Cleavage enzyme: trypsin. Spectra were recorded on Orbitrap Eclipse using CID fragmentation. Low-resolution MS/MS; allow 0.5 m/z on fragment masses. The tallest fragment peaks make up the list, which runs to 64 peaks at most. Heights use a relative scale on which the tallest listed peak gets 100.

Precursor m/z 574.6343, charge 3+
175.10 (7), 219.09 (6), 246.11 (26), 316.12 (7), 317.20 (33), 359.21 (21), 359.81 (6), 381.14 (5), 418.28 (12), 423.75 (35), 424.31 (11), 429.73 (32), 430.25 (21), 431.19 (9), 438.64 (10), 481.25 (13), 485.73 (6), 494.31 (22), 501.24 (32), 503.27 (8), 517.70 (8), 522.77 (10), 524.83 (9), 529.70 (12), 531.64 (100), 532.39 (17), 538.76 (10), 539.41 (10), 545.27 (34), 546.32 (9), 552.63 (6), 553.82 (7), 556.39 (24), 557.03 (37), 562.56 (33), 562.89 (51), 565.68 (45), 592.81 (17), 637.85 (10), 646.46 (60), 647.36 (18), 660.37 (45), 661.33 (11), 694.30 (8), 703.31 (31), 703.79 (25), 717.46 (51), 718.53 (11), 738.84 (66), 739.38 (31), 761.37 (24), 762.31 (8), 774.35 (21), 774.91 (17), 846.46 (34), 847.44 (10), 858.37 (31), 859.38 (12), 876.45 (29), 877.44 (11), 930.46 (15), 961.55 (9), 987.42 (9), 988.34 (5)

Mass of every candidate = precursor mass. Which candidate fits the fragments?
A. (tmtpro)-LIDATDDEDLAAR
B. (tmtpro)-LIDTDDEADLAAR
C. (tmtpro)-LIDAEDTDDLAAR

(tmtpro)-LIDAEDTDDLAAR, option C. Matched b and y ions stand at 11 for A, 9 for B and 18 for C.

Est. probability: 0.99
Ions assigned:
y1	175.10
y2	246.11
y3	317.20
y4	430.25
y5	545.27
y6	660.37
y7	761.37
y7++	381.14
y8	876.45
y8++	438.64
y9++	503.27
y10++	538.76
b1	418.28
b3	646.46
b4	717.46
b5	846.46
b6	961.55
b6++	481.25
b7++	531.64
b10++	703.31
b11++	738.84
b12++	774.35
y9-H2O	987.42
y9-H2O++	494.31
b7-H2O++	522.77
b9-H2O++	637.85
y4 13C	431.19
y5 13C	546.32
b3 13C	647.36
y6 13C	661.33
b4 13C	718.53
y7 13C	762.31
b5 13C	847.44
y8 13C	877.44
y9-H2O 13C	988.34